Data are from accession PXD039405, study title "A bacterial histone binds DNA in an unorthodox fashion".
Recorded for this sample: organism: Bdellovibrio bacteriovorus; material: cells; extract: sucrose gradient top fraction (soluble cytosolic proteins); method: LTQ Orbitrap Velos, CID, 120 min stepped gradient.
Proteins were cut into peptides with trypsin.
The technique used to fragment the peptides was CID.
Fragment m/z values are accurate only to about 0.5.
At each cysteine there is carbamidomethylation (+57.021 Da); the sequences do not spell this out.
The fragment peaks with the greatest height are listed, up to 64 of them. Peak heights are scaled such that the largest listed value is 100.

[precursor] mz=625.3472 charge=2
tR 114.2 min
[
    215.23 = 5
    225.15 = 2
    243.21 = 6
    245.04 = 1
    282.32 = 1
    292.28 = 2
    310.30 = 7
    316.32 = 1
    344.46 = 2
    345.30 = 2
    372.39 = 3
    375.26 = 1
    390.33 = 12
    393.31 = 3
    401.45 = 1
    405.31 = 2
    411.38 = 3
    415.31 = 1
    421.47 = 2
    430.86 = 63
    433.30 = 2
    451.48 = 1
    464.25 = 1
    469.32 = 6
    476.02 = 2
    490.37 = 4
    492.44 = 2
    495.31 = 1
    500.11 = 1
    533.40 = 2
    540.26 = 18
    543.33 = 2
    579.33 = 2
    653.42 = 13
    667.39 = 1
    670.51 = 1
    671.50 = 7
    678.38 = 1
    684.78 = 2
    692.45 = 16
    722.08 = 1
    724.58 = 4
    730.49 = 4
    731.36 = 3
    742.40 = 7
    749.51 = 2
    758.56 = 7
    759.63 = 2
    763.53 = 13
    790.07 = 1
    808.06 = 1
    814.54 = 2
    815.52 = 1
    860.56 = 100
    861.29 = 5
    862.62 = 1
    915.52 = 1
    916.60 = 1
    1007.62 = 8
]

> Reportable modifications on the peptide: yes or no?
The answer is no.

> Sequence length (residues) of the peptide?
It has 11 residues.

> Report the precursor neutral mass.
Evaluating 2 × (m/z − 1.00728) gives 1248.680 Da.

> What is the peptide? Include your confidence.
ELFPAIAPTYK - 0.99

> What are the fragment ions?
[(215.23, "a2"), (243.21, "b2"), (310.30, "y2"), (372.39, "b3-H2O"), (390.33, "b3"), (393.31, "y3-H2O"), (411.38, "y3"), (430.86, "y8++"), (469.32, "b4-H2O"), (490.37, "y4-H2O"), (540.26, "b5-H2O"), (579.33, "y5"), (653.42, "b6-H2O"), (671.50, "b6"), (692.45, "y6"), (724.58, "b7-H2O"), (742.40, "b7"), (763.53, "y7"), (860.56, "y8"), (1007.62, "y9")]

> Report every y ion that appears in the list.
y2, y3, y5, y6, y7, y8 and y9.

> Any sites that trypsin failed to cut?
The peptide contains none.